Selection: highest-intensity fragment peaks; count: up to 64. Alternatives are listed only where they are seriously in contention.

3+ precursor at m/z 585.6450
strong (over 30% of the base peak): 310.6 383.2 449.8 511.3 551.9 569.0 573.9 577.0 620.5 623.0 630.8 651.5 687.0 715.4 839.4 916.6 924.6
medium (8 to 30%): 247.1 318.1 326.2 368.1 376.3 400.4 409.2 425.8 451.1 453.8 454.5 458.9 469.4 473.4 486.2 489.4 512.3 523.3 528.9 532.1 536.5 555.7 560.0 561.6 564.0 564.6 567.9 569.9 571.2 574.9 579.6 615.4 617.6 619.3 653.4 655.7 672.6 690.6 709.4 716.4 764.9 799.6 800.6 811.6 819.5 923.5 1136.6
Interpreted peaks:
y3 +VAH: 326.2
y4 +G: 383.2
y6 +GA: 511.3
y8 +AA: 653.4
y9 +W: 839.4
b3 +(+229.16)-AGQ: 486.2
b7: 916.6
b8^2+ +W: 551.9
b10^2+ +AA: 623.0
b11^2+ +G: 651.5
b12^2+ +A: 687.0
b13^2+ +G: 715.4
b14^2+ +V: 764.9
y6 isotope: 512.3
Best candidate: (+229.16)-AGQMVTVWAAGAGVAH
Probability correct: 99%
Alternatives: none
Monoisotopic mass: 1753.9137 Da
Error: -0.3 ppm
Bonds covered: 8 of 15
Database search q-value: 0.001
Cleavage: one end was not made by the enzyme

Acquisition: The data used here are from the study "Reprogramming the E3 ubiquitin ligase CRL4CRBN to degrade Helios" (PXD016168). The sample analysed here came from Homo sapiens. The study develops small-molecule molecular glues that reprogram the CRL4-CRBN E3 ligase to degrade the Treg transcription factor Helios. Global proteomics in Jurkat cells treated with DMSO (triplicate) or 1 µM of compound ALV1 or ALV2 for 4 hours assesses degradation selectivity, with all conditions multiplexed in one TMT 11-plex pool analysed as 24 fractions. Protease: trypsin. Instrument: Orbitrap Fusion Lumos; fragmentation: CID. Fragment masses are of low resolution, good to about 0.5 m/z.